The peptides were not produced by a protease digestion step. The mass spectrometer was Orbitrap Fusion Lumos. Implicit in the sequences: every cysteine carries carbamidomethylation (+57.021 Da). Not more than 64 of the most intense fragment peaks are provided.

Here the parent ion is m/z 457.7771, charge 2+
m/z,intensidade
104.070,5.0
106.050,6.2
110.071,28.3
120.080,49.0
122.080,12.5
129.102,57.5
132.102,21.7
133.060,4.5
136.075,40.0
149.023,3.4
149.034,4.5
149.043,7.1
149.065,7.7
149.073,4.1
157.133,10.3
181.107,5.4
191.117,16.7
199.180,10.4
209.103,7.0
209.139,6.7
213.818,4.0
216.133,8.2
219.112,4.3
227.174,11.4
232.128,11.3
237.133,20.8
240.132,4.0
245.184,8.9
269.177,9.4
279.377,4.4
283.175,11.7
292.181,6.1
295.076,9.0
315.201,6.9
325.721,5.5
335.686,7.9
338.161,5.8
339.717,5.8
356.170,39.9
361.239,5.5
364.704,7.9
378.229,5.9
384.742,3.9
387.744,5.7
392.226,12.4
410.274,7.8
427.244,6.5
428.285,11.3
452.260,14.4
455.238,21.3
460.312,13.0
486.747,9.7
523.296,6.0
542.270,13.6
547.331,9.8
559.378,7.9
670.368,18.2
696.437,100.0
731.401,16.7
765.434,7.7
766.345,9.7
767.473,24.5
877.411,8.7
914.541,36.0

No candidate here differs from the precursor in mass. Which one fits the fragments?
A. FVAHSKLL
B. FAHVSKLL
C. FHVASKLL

FAHVSKLL, labeled B. The b and y ion matches total 9 for A, 13 for B and 9 for C.

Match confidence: very strong
Peak assignments: 696.437 y6, 120.080 F immonium, 356.170 b3, 914.541 precursor, 110.071 H immonium, 767.473 y7, 132.102 y1, 455.238 b4, 237.133 int(HV), 670.368 b6, 191.117 a2, 452.260 int(HVSK), 542.270 b5, 460.312 y4, 392.226 b7²⁺, 227.174 y2-H2O, 428.285 int(VSKL), 245.184 y2, 216.133 int(SK), 559.378 y5, 335.686 b6²⁺, 765.434 b7-H2O, 209.103 int(AH), 315.201 int(VSK), 209.139 int(HV-CO), 427.244 a4, 339.717 y6-H2O²⁺, 338.161 b3-H2O, 181.107 int(AH-CO), 219.112 b2